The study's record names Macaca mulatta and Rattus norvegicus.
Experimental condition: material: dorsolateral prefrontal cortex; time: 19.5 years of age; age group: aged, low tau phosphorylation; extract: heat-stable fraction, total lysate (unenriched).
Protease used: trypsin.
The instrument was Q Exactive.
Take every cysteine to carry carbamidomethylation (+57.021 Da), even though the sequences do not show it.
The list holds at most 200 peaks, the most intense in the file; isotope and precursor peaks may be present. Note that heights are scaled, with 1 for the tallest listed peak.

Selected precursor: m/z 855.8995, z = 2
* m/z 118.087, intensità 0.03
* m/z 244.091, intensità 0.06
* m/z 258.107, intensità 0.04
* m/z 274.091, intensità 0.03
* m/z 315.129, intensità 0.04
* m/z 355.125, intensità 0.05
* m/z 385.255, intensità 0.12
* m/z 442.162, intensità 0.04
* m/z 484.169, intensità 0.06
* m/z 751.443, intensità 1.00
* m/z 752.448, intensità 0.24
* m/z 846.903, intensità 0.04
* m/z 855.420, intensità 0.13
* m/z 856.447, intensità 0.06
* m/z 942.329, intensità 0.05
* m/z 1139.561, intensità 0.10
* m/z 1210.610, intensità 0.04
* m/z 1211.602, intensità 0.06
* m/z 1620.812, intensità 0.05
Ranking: {"QENEAGSEDPPTAPIR": 0.90}
Formula: C70H111N21O29; Mass error: -0.7 ppm; Explained intensity: 82%; Observed mass: 1709.784 Da; Order not fixed by the main ion series: Q1-E2, N3-E4, G6-D9, P10-A13, P14-R16
Fragment assignments: 385.255: y3 | 751.443: y7 | 1139.561: y11 | 1210.610: y12 | 258.107: b2 | 355.125: b3-NH3 | 484.169: b4-NH3 | 942.329: b9-H2O | 846.903: p-H2O++ | 244.091: int EN | 315.129: int NEA | 752.448: y7 M+1